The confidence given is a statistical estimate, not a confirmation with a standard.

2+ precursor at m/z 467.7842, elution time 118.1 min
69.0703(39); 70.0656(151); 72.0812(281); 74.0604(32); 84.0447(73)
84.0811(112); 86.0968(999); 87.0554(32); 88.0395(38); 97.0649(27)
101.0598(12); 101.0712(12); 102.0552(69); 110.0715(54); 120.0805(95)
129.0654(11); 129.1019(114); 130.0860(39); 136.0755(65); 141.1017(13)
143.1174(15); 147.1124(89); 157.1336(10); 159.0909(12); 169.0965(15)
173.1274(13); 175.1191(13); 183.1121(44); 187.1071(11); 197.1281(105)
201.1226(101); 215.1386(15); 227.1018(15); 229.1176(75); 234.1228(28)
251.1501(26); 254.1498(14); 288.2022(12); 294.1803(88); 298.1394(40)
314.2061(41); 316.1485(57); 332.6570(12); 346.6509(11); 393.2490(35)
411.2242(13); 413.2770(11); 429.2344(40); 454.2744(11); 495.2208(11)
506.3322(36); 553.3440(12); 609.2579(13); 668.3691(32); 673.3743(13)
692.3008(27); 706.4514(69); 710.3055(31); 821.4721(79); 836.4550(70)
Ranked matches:
* IDSILVFK (99%)
Monoisotopic mass: 933.5535 Da
Precursor mass error: +0.4 ppm
Explained intensity: 67%
Bonds covered: 7 of 7
Taxon: Saccharomyces cerevisiae
Order taken from the database: none
Annotated peaks: 86.0968 imm L/I, 72.0812 imm V, 129.1019 y1-H2O, 84.0811 imm K-NH3, 201.1226 a2, 120.0805 imm F, 147.1124 y1, 294.1803 y2, 821.4721 y7, 229.1176 b2, 706.4514 y6, 316.1485 b3, 314.2061 internal-SIL, 298.1394 b3-H2O, 429.2344 b4, 130.0860 y1-NH3, 88.0395 imm D, 506.3322 y4, 393.2490 y3, 411.2242 b4-H2O, 413.2770 internal-SILV

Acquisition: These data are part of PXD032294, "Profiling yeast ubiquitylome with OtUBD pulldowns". The analysed material came from Saccharomyces cerevisiae. Recorded for this sample: material: whole cell lysate, affinity pulldown eluate; medium: YPD; time: mid-exponential phase. Proteolytic enzyme: trypsin. Data acquired on Q Exactive.